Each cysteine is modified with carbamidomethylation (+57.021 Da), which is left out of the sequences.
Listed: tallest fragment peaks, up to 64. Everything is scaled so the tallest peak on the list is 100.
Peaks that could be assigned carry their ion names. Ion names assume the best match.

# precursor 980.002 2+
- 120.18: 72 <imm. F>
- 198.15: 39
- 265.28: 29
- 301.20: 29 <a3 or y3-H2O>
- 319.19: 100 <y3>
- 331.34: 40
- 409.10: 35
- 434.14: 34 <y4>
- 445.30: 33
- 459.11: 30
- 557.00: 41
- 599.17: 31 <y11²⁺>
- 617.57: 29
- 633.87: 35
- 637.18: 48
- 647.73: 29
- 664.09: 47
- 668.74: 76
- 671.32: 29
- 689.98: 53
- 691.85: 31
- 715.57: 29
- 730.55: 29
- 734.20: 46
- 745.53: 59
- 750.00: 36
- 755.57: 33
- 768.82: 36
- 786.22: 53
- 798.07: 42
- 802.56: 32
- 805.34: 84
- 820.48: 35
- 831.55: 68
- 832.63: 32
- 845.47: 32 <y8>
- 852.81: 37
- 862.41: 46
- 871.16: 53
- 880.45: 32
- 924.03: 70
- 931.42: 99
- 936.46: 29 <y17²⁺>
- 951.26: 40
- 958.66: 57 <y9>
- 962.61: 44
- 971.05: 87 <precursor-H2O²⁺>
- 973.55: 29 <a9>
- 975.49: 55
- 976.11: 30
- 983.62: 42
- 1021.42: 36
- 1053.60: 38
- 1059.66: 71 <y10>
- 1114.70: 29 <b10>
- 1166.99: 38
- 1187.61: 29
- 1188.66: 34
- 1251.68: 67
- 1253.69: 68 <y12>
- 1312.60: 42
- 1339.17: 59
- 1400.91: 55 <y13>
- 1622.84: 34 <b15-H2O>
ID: SIQTEFGHTLNALIDSGR - 0.99
Elemental formula: C84H135N25O29
Share of listed intensity explained: 26%
Backbone bonds with an ion: 9 of 17
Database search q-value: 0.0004
Protein match: Chromosomal replication initiator protein DnaA (dnaA, A0AAX3WHE8)
Protein positions: 273-290
Protein's organism: Methylorubrum extorquens
Precursor neutral mass: 1957.989 Da

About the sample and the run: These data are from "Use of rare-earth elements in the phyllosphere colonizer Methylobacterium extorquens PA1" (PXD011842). The sample was obtained from Methylorubrum extorquens PA1. Sample details: strain: PA1; material: bacterial cells. Protease: trypsin. Fragmentation: HCD; instrument: Orbitrap Fusion. The fragment scans are low resolution (about ±0.5 m/z).